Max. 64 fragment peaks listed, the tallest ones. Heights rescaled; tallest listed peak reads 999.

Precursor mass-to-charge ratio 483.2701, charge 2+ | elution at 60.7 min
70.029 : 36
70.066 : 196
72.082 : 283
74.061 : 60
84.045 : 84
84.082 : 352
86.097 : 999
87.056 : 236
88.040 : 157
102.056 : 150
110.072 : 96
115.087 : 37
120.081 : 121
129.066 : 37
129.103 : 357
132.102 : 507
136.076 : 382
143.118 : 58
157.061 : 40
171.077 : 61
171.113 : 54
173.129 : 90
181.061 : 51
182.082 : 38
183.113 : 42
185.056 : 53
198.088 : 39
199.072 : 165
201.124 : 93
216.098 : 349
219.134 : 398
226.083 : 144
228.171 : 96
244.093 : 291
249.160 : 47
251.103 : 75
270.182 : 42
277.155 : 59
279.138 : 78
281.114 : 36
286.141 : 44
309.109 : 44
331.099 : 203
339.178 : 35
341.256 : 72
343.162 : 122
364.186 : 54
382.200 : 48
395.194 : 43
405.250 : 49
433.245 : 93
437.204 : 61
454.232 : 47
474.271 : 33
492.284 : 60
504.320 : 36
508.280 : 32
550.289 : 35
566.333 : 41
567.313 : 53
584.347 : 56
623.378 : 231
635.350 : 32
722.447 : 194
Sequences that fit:
1) NEVKIYSL [0.99]
Modified residues: none; Molecular formula: C44H72N10O14; Precursor mass error: +2.8 ppm; Share of listed intensity explained: 68%; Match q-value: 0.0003; Source protein: Nucleolar protein 10 (NOL10, Q9BSC4); Species: Homo sapiens; Neutral mass: 964.526 Da
Explained peaks:
V immonium: 72.082
E-H2O immonium: 84.045
K-NH3 immonium: 84.082
L/I immonium: 86.097
a1: 87.056
E immonium: 102.056
y1: 132.102
Y immonium: 136.076
y2-H2O: 201.124
a2: 216.098
y2: 219.134
b2-H2O: 226.083
VK internal: 228.171
b2: 244.093
IY-CO internal: 249.160
YS internal: 251.103
IY internal: 277.155
VKI internal: 341.256
b3: 343.162
y3-H2O: 364.186
y3: 382.200
KIY internal: 405.250
b4-NH3: 454.232
KIYS internal: 492.284
VKIY internal: 504.320
b5-H2O: 566.333
b5-NH3: 567.313
b5: 584.347
y5: 623.378
y6: 722.447

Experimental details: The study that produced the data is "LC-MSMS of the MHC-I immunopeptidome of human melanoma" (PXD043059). Sample organism: Homo sapiens. Conditions of this sample: extract: MHC class I immunoprecipitated peptides. Was there a digestion step? No, the peptides were measured without protease treatment. Which instrument? orbitrap.